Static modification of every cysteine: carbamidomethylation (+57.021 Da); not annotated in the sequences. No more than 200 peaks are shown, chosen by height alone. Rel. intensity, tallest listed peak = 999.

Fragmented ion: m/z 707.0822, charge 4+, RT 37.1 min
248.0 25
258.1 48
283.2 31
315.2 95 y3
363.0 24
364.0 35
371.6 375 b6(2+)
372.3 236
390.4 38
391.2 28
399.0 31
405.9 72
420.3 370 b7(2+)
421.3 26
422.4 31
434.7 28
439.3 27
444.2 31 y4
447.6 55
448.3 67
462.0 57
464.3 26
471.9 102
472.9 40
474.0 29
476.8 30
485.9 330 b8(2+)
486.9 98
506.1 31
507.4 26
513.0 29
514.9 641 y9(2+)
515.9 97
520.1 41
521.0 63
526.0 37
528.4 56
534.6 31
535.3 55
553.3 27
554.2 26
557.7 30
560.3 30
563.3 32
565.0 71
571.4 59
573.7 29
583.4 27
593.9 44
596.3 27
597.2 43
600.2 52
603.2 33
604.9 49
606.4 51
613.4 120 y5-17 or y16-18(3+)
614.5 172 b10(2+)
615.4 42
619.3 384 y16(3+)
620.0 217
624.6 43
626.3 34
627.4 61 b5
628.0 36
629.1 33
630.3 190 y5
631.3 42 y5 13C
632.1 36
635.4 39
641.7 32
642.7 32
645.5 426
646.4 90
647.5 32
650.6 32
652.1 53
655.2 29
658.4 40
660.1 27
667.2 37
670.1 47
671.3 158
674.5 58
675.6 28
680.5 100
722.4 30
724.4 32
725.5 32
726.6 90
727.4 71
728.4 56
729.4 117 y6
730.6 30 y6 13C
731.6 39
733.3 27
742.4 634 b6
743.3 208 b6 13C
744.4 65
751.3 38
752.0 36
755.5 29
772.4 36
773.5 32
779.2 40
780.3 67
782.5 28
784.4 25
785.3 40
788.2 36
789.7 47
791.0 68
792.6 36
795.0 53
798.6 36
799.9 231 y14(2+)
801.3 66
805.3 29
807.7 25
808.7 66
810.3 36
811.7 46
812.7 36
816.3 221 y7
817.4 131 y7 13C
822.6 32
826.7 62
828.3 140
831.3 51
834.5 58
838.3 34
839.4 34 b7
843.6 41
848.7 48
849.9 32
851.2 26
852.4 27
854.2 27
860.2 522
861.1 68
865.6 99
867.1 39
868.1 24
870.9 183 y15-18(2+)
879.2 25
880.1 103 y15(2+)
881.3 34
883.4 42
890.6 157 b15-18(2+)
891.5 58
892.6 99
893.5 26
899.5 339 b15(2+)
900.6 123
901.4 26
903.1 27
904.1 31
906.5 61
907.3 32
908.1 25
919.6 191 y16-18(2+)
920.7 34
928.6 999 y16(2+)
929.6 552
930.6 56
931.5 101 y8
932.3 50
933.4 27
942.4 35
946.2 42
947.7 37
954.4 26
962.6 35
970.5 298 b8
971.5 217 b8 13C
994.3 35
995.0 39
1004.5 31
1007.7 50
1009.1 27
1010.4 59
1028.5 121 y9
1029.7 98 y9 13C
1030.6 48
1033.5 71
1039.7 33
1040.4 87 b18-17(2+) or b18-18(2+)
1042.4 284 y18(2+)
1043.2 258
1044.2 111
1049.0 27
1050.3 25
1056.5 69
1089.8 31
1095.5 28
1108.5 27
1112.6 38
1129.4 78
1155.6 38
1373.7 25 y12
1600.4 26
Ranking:
1) LRYHGDPMPCPKEDTPN(deam)SVWEPAK (0.95)
Mods: deamidation on N17
Mass error: +1.7 ppm
Share of listed intensity explained: 45%
Cleavages seen: 14 of 23
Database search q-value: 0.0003
Protein match: Complement C1s subcomponent (C1S, P09871)
Residues: 285-308
Protein's organism: Homo sapiens
Measured neutral mass: 2824.300 Da

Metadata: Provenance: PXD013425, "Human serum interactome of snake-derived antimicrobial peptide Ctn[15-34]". The analysed material came from Homo sapiens. The protease here was trypsin. The peptide ions were fragmented by CID; the mass spectrometer was LTQ Orbitrap Velos. Low-resolution MS/MS; allow 0.5 m/z on fragment masses.